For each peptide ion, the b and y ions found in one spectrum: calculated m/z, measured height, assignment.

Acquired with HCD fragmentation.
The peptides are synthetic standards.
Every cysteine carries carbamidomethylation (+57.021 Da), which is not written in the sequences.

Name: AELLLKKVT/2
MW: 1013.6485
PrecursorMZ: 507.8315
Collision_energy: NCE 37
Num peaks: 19
120.07 18 y1
201.09 100 b2
219.13 6 y2
294.71 1 y5²⁺
314.17 47 b3
347.23 26 y3
351.25 7 y6²⁺
407.79 11 y7²⁺
427.26 14 b4
448.30 2 b8²⁺
472.31 3 y8²⁺
475.32 25 y4
540.34 3 b5
588.41 22 y5
701.49 14 y6
796.53 7 b7
814.58 7 y7
895.60 3 b8
943.62 1 y8

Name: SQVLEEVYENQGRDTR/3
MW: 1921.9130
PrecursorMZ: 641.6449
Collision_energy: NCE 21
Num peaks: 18
216.10 46 b2
276.17 6 y2
315.17 23 b3
423.71 1 y7²⁺
428.25 6 b4
488.23 2 y8²⁺
557.29 3 b5
569.77 7 y9²⁺
619.30 6 y10²⁺
683.82 17 y11²⁺
686.34 1 b6
748.34 36 y12²⁺
785.40 1 b7
804.88 76 y13²⁺
824.38 1 b14²⁺
846.42 1 y7
854.42 100 y14²⁺
948.47 1 b8

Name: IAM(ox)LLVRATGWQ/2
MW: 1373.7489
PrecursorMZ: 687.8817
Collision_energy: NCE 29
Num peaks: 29
147.08 91 y1
185.13 23 b2
332.16 87 b3
333.16 26 y2
390.18 13 y3
407.25 1 b7²⁺
442.77 1 b8²⁺
445.25 41 b4
491.22 10 y4
493.30 2 b9²⁺
521.81 3 b10²⁺
522.30 1 y9²⁺
558.33 20 b5
562.26 5 y5
595.82 9 y10²⁺
614.85 5 b11²⁺
631.34 6 y11²⁺
657.40 6 b6
718.36 55 y6
813.50 14 b7
817.43 100 y7
884.54 16 b8
930.52 84 y8
985.59 36 b9
1042.61 40 b10
1043.60 86 y9
1190.64 21 y10
1228.69 46 b11
1261.67 11 y11

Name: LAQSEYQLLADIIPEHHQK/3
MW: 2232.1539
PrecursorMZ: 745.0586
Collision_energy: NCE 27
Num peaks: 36
147.11 2 y1
185.13 29 b2
275.17 4 y2
313.19 18 b3
388.20 25 y6²⁺
400.22 5 b4
412.23 8 y3
444.74 5 y7²⁺
501.28 4 y8²⁺
529.26 6 b5
549.29 7 y4
558.79 3 y9²⁺
594.31 9 y10²⁺
650.85 13 y11²⁺
692.33 3 b6
707.40 20 y12²⁺
771.43 15 y13²⁺
775.38 100 y6
820.38 7 b7
852.96 32 y14²⁺
888.47 19 y7
917.48 17 y15²⁺
933.47 11 b8
960.99 63 y16²⁺
1001.55 9 y8
1025.02 22 y17²⁺
1044.03 2 b18²⁺
1046.55 3 b9
1060.54 14 y18²⁺
1116.58 13 y9
1117.59 9 b10
1187.62 17 y10
1232.62 8 b11
1300.70 8 y11
1345.70 3 b12
1413.78 3 y12

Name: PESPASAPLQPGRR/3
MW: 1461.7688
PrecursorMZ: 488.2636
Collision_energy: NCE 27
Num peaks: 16
175.12 2 y1
227.10 25 b2
243.15 1 y4²⁺
314.13 17 b3
412.25 4 y7²⁺
447.77 1 y8²⁺
485.29 3 y4
491.28 6 y9²⁺
526.80 6 y10²⁺
569.26 1 b6
575.33 57 y11²⁺
613.35 1 y5
618.84 100 y12²⁺
640.29 2 b7
683.37 33 y13²⁺
823.49 1 y7

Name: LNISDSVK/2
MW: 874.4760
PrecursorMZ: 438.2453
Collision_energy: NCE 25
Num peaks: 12
147.11 8 y1
228.13 73 b2
246.18 3 y2
324.68 2 y6²⁺
333.21 8 y3
341.22 5 b3
381.70 2 y7²⁺
428.25 1 b4
448.24 16 y4
535.27 70 y5
648.36 100 y6
762.40 68 y7

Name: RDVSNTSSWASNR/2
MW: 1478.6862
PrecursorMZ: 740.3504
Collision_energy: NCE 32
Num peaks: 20
175.12 92 y1
272.14 100 b2
289.16 12 y2
371.20 12 b3
376.19 12 y3
447.23 9 y4
633.31 15 y5
720.34 13 y6
760.36 15 b7
807.37 33 y7
847.39 43 b8
908.42 26 y8
1022.47 13 y9
1033.47 51 b9
1104.51 44 b10
1109.50 27 y10
1191.54 28 b11
1208.57 70 y11
1305.58 59 b12
1323.59 60 y12

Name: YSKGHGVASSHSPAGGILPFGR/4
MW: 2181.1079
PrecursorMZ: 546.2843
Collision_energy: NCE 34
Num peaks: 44
175.12 5 y1
232.14 3 y2
238.63 26 y4²⁺
251.10 1 b2
287.14 1 b5²⁺
295.18 3 y5²⁺
315.65 1 b6²⁺
365.19 2 b7²⁺
371.18 1 b11³⁺
379.21 13 y3
400.19 2 b12³⁺
400.71 1 b8²⁺
436.22 1 b4
456.22 2 b14³⁺
475.23 2 b15³⁺
476.26 100 y4
487.74 1 b10²⁺
492.78 3 y10²⁺
494.24 6 b16³⁺
536.30 1 y11²⁺
537.29 1 y17³⁺
556.27 2 b11²⁺
573.28 3 b5
589.35 13 y5
599.78 12 b12²⁺
601.98 1 b19³⁺
601.98 1 y19³⁺
630.30 2 b6
648.31 2 b13²⁺
683.83 3 b14²⁺
712.34 5 b15²⁺
729.37 2 b7
740.85 43 b16²⁺
759.45 1 y7
797.39 17 b17²⁺
800.40 1 b8
816.47 5 y8
853.93 2 b18²⁺
887.51 2 y9
974.47 1 b10
984.56 3 y10
1071.59 1 y11
1111.53 1 b11
1198.56 3 b12

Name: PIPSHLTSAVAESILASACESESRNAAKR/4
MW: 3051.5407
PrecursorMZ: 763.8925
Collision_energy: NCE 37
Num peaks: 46
175.12 42 y1
211.14 34 b2
303.21 2 y2
311.17 3 y8³⁺
373.71 2 b7²⁺
374.25 2 y3
383.20 3 y10³⁺
401.74 7 y7²⁺
417.23 6 b8²⁺
445.29 2 y4
452.75 11 b9²⁺
502.28 11 b10²⁺
509.77 11 y9²⁺
532.29 6 b5
537.80 7 b11²⁺
559.33 4 y5
574.29 6 y10²⁺
602.32 5 b12²⁺
645.37 4 b6
645.84 6 b13²⁺
654.31 10 y11²⁺
660.33 2 y18³⁺
689.83 14 y12²⁺
733.34 58 y13²⁺
768.86 89 y14²⁺
794.44 7 b16²⁺
802.46 5 y7
825.40 100 y15²⁺
833.45 4 b8
873.48 4 b18²⁺
881.95 17 y16²⁺
904.49 16 b9
917.45 4 b27³⁺
925.46 34 y17²⁺
989.98 16 y18²⁺
1003.56 18 b10
1018.54 5 y9
1025.50 18 y19²⁺
1074.59 7 b11
1075.04 4 y20²⁺
1110.56 3 y21²⁺
1154.07 2 y22²⁺
1203.64 4 b12
1204.60 11 y23²⁺
1261.14 3 y24²⁺
1290.67 5 b13

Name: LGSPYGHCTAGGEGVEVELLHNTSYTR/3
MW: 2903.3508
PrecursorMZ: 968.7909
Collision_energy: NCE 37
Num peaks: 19
171.11 13 b2
175.12 26 y1
439.71 24 y7²⁺
526.26 10 y4
579.75 10 b12²⁺
627.31 18 y5
672.79 23 b14²⁺
712.34 17 b7
741.35 70 y6
878.41 100 y7
991.50 52 y8
1044.46 10 b10
1104.58 24 y9
1233.62 36 y10
1287.54 10 b13
1332.69 18 y11
1344.56 11 b14
1443.63 13 b15
1461.73 14 y12

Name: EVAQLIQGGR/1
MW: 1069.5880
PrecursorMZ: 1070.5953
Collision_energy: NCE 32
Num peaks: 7
175.12 41 y1
289.16 33 y3
428.21 80 b4
530.30 21 y5
541.30 100 b5
654.38 42 b6
941.55 53 y9